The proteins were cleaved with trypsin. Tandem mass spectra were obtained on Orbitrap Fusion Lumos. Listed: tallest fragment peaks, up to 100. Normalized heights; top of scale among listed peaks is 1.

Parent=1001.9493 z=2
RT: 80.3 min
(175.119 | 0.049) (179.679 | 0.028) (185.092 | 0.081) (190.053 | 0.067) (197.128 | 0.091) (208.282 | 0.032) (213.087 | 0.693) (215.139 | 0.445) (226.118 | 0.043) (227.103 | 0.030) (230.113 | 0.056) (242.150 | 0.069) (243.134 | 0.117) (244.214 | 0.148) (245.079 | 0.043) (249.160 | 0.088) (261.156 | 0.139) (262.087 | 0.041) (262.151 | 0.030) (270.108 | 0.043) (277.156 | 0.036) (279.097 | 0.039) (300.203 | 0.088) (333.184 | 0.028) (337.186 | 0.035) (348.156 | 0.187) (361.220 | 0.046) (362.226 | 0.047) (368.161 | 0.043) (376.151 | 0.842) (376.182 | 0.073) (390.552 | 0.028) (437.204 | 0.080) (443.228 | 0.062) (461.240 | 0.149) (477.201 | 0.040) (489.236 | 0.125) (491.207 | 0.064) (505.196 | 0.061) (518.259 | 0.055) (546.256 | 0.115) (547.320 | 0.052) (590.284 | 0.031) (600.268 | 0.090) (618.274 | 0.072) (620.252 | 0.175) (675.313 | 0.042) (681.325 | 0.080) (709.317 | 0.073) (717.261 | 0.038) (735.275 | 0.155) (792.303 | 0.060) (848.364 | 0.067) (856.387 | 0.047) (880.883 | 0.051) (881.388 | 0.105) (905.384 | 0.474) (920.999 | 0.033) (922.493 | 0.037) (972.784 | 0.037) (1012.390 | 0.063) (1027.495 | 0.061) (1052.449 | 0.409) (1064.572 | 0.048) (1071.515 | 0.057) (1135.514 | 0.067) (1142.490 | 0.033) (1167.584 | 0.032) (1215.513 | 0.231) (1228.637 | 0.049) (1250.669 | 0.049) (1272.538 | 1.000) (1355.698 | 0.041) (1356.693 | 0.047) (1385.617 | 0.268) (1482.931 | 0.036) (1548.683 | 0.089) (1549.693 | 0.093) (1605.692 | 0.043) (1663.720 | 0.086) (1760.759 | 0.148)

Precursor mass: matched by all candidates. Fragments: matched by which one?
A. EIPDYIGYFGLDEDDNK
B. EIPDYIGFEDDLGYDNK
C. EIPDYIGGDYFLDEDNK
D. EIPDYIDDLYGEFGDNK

A - EIPDYIGYFGLDEDDNK. Tally of matched b and y ions: 17 for A, 11 for B, 12 for C and 11 for D.

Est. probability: 0.99
Assigned peaks: 185.092 = int(PD-CO), 213.087 = int(PD), 215.139 = a2, 243.134 = b2, 249.160 = int(YI-CO), 261.156 = y2, 277.156 = int(YI), 279.097 = int(DY), 368.161 = int(GYF), 376.151 = int(PDY), 376.182 = y3, 437.204 = b4-H2O, 489.236 = int(IPDY), 491.207 = y4, 546.256 = int(PDYIG), 590.284 = a5, 600.268 = b5-H2O, 618.274 = b5, 620.252 = y5, 709.317 = int(PDYIGY), 717.261 = y6-H2O, 735.275 = y6, 848.364 = y7, 880.883 = y15++, 881.388 = y15++ M+1, 905.384 = y8, 1052.449 = y9, 1215.513 = y10, 1272.538 = y11, 1385.617 = y12, 1548.683 = y13, 1549.693 = y13 M+1, 1663.720 = y14, 1760.759 = y15